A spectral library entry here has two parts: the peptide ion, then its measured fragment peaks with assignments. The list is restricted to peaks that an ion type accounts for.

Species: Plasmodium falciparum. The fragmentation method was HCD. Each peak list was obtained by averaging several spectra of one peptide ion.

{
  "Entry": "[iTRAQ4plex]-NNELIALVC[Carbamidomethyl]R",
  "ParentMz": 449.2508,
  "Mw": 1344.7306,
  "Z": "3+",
  "mass_to_charge": [102.055,133.044,145.109,157.134,158.093,175.120,185.130,259.154,260.108,298.216,318.125,335.152,345.203,373.198,417.194,434.221,474.247,502.242,547.306,587.332,615.327,618.344,728.413,731.429],
  "height": [10,5,15,18,8,35,14,21,6,3,28,17,5,33,7,36,22,100,27,8,42,49,6,10],
  "assignment": ["imm E","imm C(cam)","intact tag","internal-IA-CO","y1-NH3","y1","internal-IA","b1","internal-VC[Carbamidomethyl]","internal-LIA","y2-NH3","y2","a2","b2","y3-NH3","y3","a3","b3","y4","a4","b4","y5","b5","y6"]
}
ID confidence: 0.99